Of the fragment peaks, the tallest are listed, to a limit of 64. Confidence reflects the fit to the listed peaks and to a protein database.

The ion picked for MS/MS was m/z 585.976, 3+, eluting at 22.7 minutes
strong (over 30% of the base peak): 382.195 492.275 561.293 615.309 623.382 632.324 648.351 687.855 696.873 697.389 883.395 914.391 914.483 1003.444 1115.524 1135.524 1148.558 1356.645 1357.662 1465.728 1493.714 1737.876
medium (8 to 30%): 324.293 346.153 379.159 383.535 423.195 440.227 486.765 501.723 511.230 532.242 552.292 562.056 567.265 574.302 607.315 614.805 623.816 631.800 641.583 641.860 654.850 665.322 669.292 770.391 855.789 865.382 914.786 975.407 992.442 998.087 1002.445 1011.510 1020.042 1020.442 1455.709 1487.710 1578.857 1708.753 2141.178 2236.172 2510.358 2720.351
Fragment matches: 423.195 -> int. HAVD; 501.723 -> b9-H2O²⁺; 567.265 -> b10²⁺; 614.805 -> b11-H2O²⁺; 623.382 -> y5; 623.816 -> b11²⁺; 648.351 -> y11²⁺; 669.292 -> b6; 687.855 -> b12²⁺; 696.873 -> y12²⁺; 865.382 -> b8-H2O; 883.395 -> b8; 1002.445 -> b9-H2O; 1020.442 -> b9; 1115.524 -> b10-H2O; 1356.645 -> b12-H2O; 1357.662 -> b12-NH3; 1493.714 -> b13-H2O
Proposed sequence: ESFPHAVDHILQHLL [fairly confident]
Chemical formula: C81H122N22O22
Calculated mass: 1754.9104 Da
Bond coverage: 8 of 14
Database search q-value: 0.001
Taxon: Mus musculus
Measured neutral mass: 1754.906 Da
Order not shown by the fragments: E1-F3, H5-A6, V7-D8, H13-L15

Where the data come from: The specimen is from Mus musculus. There was no protease digestion in this experiment. MS used: timsTOF Pro.